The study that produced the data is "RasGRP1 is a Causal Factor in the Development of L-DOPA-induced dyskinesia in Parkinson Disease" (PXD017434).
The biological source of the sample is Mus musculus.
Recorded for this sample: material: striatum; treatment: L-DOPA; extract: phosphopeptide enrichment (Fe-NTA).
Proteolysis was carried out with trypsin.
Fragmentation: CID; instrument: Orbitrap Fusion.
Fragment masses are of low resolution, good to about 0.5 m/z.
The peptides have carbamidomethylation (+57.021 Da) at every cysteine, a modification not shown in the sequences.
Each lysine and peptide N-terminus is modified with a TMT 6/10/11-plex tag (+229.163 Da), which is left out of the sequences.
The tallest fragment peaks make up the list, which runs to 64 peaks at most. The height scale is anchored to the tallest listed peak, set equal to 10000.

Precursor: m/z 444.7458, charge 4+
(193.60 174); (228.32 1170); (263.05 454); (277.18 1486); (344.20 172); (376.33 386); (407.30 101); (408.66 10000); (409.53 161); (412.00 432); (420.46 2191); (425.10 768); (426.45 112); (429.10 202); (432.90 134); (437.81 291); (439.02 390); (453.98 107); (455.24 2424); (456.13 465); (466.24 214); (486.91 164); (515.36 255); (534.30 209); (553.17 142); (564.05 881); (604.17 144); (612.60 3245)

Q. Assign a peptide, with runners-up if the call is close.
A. RS[Phospho]PPGPGVPRPPPR
Reliability: very strong

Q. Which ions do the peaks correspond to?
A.
228.32,b2-H3PO4++
376.33,y11+++
408.66,y12+++
420.46,p-H3PO4++++
455.24,b2-H3PO4
456.13,b2-H3PO4 isotope
466.24,y4
515.36,y10++
564.05,y11++
612.60,y12++

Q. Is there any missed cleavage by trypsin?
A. 1; cleavage was missed after R1.

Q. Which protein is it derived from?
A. Transmembrane protein 163 (Tmem163, Q8C996), residues 10 to 23.

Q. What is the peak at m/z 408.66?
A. The annotation at m/z 408.66 is y12+++, which stands for the last 12 residues (PPGPGVPRPPPR), charge 3+.